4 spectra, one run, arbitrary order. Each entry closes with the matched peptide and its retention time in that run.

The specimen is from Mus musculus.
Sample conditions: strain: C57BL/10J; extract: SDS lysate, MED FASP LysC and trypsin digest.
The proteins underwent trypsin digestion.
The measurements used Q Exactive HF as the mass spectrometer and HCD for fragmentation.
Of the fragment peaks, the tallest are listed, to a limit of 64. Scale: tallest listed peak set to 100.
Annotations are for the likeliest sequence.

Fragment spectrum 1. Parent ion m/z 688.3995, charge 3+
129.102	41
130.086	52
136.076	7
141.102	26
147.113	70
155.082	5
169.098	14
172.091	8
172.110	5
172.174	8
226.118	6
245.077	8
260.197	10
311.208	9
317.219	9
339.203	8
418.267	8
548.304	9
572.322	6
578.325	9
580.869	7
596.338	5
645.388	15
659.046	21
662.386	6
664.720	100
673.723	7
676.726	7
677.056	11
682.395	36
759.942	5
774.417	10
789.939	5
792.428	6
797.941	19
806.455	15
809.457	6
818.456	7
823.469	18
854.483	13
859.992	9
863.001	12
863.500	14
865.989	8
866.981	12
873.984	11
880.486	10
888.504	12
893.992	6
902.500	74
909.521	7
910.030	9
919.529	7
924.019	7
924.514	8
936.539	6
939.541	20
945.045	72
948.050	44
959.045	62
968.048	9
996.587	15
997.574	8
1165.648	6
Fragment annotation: y1-H2O = 129.102, y1-NH3 = 130.086, a2 = 141.102, y1 = 147.113, int. PG = 155.082, b2 = 169.098, b3 = 226.118, y2 = 260.197, a4 = 311.208, y3 = 317.219, b4 = 339.203, y4 = 418.267, b11²⁺ = 580.869, b12²⁺ = 645.388, y18³⁺ = 664.720, precursor-H2O³⁺ = 682.395, y7 = 774.417, y14-NH3²⁺ = 797.941, y14²⁺ = 806.455, b15²⁺ = 823.469, y15-NH3²⁺ = 854.483, y15²⁺ = 863.001, y15²⁺ iso1 = 863.500, b16²⁺ = 873.984, b17-NH3²⁺ = 893.992, b17²⁺ = 902.500, y16²⁺ = 919.529, y17-NH3²⁺ = 939.541, y17²⁺ = 948.050, b18²⁺ = 959.045, y18²⁺ = 996.587
Hits:
#1 APGIIPRISVREPMQTGIK, probability 99%
Retention time: 73.2 min

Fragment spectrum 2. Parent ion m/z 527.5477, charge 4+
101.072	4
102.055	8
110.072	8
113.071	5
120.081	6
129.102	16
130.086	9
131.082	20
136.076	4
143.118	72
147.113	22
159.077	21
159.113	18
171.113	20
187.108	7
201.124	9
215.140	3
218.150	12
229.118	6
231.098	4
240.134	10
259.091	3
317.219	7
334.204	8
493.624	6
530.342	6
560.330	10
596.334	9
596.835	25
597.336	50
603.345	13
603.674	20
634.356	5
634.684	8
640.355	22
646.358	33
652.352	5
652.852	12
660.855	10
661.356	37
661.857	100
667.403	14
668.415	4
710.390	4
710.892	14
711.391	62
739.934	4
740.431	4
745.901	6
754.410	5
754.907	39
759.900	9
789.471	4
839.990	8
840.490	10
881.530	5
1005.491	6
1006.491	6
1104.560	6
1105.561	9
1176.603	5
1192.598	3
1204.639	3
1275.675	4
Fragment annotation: immonium Q = 101.072, immonium E = 102.055, immonium H = 110.072, y1-H2O = 129.102, y1-NH3 = 130.086, a2 = 143.118, y1 = 147.113, b2 = 171.113, y5²⁺ = 334.204, y12³⁺ = 493.624, y4 = 530.342, y14³⁺ = 560.330, y15³⁺ = 603.345, y15³⁺ iso1 = 603.674, y16³⁺ = 646.358, y5 = 667.403, y12²⁺ = 739.934, y12²⁺ iso1 = 740.431, y13²⁺ = 789.471, y14²⁺ = 839.990, y14²⁺ iso1 = 840.490, y7 = 881.530
Hits:
#1 GLEETVARELQTLHNLRK, probability 99%
Retention time: 86.2 min

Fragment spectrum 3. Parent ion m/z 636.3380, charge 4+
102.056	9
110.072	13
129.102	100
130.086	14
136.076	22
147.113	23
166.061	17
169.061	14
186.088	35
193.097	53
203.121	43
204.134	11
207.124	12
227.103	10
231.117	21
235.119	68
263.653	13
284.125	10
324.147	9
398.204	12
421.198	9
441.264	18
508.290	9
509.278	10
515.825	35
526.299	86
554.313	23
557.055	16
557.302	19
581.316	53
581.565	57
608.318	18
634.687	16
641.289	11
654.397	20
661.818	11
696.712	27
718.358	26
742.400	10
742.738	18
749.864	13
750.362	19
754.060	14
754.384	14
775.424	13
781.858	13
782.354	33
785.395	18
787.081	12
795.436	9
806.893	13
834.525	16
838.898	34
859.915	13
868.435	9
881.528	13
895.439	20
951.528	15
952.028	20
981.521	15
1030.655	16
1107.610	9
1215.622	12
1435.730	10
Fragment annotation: immonium E = 102.056, immonium H = 110.072, y1-H2O = 129.102, y1-NH3 = 130.086, immonium Y = 136.076, y1 = 147.113, a2 = 193.097, y5²⁺ = 263.653, int. PEG = 284.125, int. PHW = 421.198, y9²⁺ = 441.264, y5-NH3 = 509.278, y5 = 526.299, y11²⁺ = 554.313, y20⁴⁺ = 557.055, y20⁴⁺ iso1 = 557.302, y21⁴⁺ = 581.316, y21⁴⁺ iso1 = 581.565, y18³⁺ = 634.687, b5 = 641.289, y6 = 654.397, b11²⁺ = 661.818, y19³⁺ = 696.712, b12²⁺ = 718.358, y20³⁺ = 742.400, y20³⁺ iso1 = 742.738, b15²⁺ = 859.915, y9 = 881.528, b16²⁺ = 895.439, y18²⁺ = 951.528, y18²⁺ iso1 = 952.028, y11 = 1107.610
Hits:
#1 GYPHWPARIDELPEGAVKPPANK, probability 99%
Retention time: 71.2 min

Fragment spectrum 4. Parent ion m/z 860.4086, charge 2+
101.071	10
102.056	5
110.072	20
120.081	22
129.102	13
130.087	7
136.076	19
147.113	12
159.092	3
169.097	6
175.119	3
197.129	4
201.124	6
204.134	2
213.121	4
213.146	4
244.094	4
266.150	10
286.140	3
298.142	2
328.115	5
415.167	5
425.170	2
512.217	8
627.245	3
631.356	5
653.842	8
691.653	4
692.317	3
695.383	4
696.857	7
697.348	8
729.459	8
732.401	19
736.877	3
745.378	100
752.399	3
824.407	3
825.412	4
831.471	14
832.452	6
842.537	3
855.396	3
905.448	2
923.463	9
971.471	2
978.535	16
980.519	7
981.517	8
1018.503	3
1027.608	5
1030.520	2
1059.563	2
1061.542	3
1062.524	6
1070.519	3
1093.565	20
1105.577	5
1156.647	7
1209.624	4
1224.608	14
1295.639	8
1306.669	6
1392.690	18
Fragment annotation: immonium F = 120.081, int. PA = 169.097, y1 = 175.119, int. VT = 201.124, int. PPA = 266.150, b3 = 328.115, int. PAMD = 415.167, b4 = 425.170, int. PPAMD = 512.217, b6 = 627.245, y6 = 631.356, y13²⁺ = 696.857, y7 = 732.401, y14²⁺ = 745.378, y8 = 831.471, y9 = 978.535, y10 = 1093.565, y11 = 1224.608, y12 = 1295.639, y13 = 1392.690
Hits:
#1 DDPPAMDFVTSAANLR, probability 99%
Retention time: 99.8 min